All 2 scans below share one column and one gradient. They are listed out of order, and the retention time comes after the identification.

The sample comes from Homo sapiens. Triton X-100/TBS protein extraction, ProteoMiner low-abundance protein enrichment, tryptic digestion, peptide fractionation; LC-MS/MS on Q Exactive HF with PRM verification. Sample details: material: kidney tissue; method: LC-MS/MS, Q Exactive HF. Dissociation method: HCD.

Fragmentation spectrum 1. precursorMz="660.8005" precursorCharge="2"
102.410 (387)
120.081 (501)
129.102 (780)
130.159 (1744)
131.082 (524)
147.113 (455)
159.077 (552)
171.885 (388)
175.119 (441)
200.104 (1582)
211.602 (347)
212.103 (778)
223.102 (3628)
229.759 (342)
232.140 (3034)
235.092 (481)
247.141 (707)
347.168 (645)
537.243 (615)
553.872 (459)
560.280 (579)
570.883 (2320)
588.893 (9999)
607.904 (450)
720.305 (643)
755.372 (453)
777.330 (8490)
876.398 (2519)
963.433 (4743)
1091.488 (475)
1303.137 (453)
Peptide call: GTAQSVGC[Carbamidomethyl]NVDGR
Probability: 0.99
Fragment annotation: 777.330 is y7+ | 963.433 is y9+ | 232.140 is y2+ | 876.398 is y8+ | 200.104 is internal AQ | 212.103 is b3-H2O+ | 347.168 is y3+ | 720.305 is y6+ | 537.243 is y10-H2O++ | 560.280 is y5+ | 159.077 is b2+ | 131.082 is a2+ | 1091.488 is y10+ | 175.119 is y1+
RT: 23.0 min

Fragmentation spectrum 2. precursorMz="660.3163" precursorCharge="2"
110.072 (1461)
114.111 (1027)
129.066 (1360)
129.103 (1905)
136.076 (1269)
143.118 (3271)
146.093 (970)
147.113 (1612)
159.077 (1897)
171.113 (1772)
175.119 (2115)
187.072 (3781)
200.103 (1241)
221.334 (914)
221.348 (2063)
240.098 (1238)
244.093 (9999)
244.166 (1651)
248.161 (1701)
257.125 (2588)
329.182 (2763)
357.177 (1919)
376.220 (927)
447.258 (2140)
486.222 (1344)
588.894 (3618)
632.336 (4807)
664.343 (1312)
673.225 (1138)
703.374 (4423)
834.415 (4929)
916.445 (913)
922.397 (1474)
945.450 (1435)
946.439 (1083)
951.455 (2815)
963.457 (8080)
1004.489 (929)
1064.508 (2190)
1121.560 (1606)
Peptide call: DAGIEMAGQAQTK
Probability: 0.99
Fragment annotation: 244.093 is b3+ | 963.457 is y9+ | 834.415 is y8+ | 632.336 is y6+ | 703.374 is y7+ | 187.072 is b2+ | 143.118 is internal GI-CO | 329.182 is a4+ | 257.125 is internal AGQ | 447.258 is y4+ | 357.177 is b4+ | 129.103 is y1-H2O+ | 159.077 is a2+ | 171.113 is internal GI | 248.161 is y2+ | 147.113 is y1+ | 945.450 is y9-H2O+ | 129.066 is internal AG | 486.222 is b5+ | 200.103 is internal QA | 946.439 is y9-NH3+ | 376.220 is y3+
RT: 32.2 min